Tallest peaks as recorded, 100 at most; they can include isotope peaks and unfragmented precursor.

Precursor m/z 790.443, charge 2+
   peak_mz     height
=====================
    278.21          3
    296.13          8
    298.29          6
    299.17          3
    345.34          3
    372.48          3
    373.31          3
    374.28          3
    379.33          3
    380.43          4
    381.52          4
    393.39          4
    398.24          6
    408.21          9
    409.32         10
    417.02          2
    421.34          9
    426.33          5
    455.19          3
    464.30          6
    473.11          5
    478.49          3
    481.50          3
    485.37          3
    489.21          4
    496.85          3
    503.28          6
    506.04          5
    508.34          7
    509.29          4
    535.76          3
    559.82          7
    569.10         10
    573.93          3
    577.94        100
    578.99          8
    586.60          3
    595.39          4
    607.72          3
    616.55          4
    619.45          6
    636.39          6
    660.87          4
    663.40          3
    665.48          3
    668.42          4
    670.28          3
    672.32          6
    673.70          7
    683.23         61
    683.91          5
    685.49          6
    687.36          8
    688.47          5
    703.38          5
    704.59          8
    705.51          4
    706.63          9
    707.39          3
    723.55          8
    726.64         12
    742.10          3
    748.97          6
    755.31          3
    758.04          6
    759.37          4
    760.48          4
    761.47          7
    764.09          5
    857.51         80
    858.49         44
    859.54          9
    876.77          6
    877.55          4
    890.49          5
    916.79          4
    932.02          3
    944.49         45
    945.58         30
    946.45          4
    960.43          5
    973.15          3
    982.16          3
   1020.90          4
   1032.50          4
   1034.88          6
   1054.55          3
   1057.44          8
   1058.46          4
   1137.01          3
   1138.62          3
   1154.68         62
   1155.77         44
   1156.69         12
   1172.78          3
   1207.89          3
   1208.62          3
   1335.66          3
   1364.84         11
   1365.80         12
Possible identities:
1) QSPLPLSPGSLSAVAR: 0.99
Elemental formula: C69H118N20O22
Theoretical neutral mass: 1578.8730 Da
Share of listed intensity explained: 64%
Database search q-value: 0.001
Precursor neutral mass: 1578.871 Da
Stretches of unproven order: P3-L4, S10-L11, S12-A13, V14-R16
Explained peaks: 345.34 is y3 | 503.28 is y5 | 703.38 is y7 | 760.48 is y8 | 857.51 is y9 | 944.49 is y10 | 1057.44 is y11 | 1154.68 is y12 | 577.94 is y12^2+ | 1364.84 is y14 | 683.23 is y14^2+ | 726.64 is y15^2+ | 426.33 is b4 | 636.39 is b6 | 723.55 is b7 | 485.37 is y5-H2O | 685.49 is y7-H2O | 569.10 is y12-H2O^2+ | 296.13 is b3-NH3 | 408.21 is b4-H2O | 409.32 is b4-NH3 | 619.45 is b6-NH3 | 858.49 is y9 iso1 | 945.58 is y10 iso1 | 1058.46 is y11 iso1 | 1155.77 is y12 iso1

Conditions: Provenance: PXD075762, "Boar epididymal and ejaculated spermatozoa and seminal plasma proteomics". The sample was prepared from Sus scrofa domesticus. Conditions of this sample: strain: Pietrain; material: ejaculated spermatozoa; health: mature fertile; fraction: gel band 3; extract: SDS extraction, SDS-PAGE in-gel tryptic digest. The digestion used trypsin. Recorded with CID fragmentation (instrument: LTQ Orbitrap Velos). The fragment scans are low resolution (about ±0.5 m/z).